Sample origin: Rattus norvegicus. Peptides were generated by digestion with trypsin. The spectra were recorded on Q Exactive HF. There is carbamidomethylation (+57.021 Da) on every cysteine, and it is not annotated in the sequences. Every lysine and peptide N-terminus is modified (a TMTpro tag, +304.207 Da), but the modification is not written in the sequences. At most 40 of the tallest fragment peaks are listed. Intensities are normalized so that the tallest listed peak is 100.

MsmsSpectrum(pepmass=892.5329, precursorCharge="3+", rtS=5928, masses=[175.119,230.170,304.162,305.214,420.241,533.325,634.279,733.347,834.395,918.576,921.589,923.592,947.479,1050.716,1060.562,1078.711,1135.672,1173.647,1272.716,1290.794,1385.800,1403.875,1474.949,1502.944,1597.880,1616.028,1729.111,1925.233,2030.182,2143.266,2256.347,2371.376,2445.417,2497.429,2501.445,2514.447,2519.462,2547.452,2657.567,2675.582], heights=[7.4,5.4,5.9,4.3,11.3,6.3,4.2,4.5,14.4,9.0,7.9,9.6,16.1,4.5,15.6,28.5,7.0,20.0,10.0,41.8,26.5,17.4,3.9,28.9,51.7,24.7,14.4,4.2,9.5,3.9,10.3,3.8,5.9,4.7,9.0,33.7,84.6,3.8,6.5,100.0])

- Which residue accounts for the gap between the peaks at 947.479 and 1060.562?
  A gap of 113.083 fits leucine or isoleucine (L/I), residue mass 113.084.

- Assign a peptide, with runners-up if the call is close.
  DLLKPDLVLLLTVNSEER (99%)

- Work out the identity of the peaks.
  - 175.12: y1
- 304.16: y2
- 305.21: tag ion
- 420.24: b1
- 533.33: b2
- 634.28: y5
- 733.35: y6
- 834.40: y7
- 947.48: y8
- 1050.72: a4
- 1060.56: y9
- 1078.71: b4
- 1173.65: y10
- 1272.72: y11
- 1290.79: b6
- 1385.80: y12
- 1403.88: b7
- 1474.95: a8
- 1502.94: b8
- 1597.88: y14
- 1616.03: b9
- 1729.11: b10
- 1925.23: b12-18
- 2030.18: y15
- 2143.27: y16
- 2256.35: y17
- 2675.58: precursor

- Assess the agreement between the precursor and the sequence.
  With a calculated m/z of 892.5328, the error comes to +0.1 ppm.

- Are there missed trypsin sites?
  The peptide contains none.

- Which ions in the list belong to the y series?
  y1, y2, y5, y6, y7, y8, y9, y10, y11, y12, y14, y15, y16 and y17.

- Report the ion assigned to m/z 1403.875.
  m/z 1403.875 is assigned as b7, that is, the first 7 residues (DLLKPDL), charge 1+.